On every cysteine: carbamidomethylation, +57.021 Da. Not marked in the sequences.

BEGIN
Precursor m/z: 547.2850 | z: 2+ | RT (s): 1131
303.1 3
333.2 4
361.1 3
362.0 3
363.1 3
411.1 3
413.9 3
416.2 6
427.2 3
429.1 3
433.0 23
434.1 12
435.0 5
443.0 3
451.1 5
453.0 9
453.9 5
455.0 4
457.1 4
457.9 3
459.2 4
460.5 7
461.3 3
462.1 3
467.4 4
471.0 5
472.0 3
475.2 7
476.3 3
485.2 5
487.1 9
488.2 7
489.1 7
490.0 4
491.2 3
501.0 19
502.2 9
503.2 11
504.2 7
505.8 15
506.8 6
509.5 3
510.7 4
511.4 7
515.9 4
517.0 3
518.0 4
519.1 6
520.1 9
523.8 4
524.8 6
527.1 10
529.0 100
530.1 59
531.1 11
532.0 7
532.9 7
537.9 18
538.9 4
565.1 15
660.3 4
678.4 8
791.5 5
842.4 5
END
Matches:
- [Acetyl]-MEILMTVSK - 0.99
PTMs: acetylation on the N-terminus
Molecular formula: C47H84N10O15S2
Intensity explained: 25%
Protein match: Ubiquitin carboxyl-terminal hydrolase 12 (Usp12, Q9D9M2)
Taxon: Mus musculus
Order not shown by the fragments: M1-E2, M5-T6, V7-K9
Fragment ions: 333.2 y3 | 565.1 y5 | 303.1 b2 | 529.0 b4 | 537.9 parent-H2O++

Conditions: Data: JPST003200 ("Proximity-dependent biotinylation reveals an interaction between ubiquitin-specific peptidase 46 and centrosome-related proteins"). The biological source of the sample is Mus musculus. Sample conditions: strain: Neuro2a; material: cells; treatment: biotin; extract: streptavidin pull-down, SDS-PAGE gel slice, in-gel trypsin digest; method: nanoLC C18, LTQ-Orbitrap Velos Pro, data-dependent CID. The digesting enzyme was trypsin. Fragment tolerance: 0.5 m/z.